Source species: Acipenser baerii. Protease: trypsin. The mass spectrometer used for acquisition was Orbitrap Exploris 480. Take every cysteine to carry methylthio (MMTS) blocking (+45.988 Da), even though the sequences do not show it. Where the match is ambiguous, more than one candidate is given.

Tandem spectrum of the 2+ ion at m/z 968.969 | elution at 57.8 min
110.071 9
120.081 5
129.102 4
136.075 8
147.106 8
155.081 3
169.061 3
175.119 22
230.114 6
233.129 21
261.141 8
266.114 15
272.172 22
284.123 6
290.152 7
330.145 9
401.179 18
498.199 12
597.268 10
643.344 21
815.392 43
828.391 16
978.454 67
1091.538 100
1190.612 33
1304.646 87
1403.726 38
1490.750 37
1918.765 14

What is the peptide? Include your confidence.
EGPYSVNVLYGDEEIPR
ID confidence: 0.99

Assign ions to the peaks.
  1091.538 y_9+
  1304.646 y_11+
  978.454 y_8+
  815.392 y_7+
  1403.726 y_12+
  1490.750 y_13+
  1190.612 y_10+
  272.172 y_2+
  175.119 y_1+
  643.344 y_5+
  828.391 b_8-H2O+
  266.114 b_3-H2O+
  136.075 imm Y
  284.123 b_3+
  155.081 GP internal
  169.061 b_2-H2O+